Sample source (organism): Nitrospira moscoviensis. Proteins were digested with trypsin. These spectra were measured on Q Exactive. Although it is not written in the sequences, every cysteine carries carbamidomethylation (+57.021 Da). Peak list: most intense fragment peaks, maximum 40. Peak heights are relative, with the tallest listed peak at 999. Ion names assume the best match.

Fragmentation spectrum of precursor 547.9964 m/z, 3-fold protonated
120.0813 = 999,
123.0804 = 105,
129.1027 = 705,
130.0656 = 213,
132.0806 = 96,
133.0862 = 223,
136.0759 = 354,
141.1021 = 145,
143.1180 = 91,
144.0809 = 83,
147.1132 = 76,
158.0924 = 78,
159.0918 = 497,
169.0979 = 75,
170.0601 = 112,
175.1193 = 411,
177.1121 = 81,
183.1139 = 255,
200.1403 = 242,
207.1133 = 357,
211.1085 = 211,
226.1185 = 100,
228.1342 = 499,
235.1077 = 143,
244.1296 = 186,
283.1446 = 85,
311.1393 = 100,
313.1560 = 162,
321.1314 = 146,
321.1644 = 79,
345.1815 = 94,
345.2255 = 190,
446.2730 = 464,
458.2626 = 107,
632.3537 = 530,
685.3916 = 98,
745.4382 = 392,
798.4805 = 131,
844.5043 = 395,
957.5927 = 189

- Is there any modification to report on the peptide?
  No, there is none to report.

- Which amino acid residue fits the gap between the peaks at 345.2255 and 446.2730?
  Gap: 101.0475 | Match: threonine (T) | Residue mass: 101.0477

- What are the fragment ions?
  175.1193 y1; 345.2255 y3; 446.2730 y4; 632.3537 y5; 745.4382 y6; 844.5043 y7; 957.5927 y8; 228.1342 b2; 685.3916 b6; 798.4805 b7; 158.0924 y1-17; 211.1085 b2-17; 200.1403 a2; 244.1296 internal DK; 458.2626 internal LTDK; 159.0918 imm W

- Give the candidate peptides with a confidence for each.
  LNLTDKIVLWTGLR - confident, 99%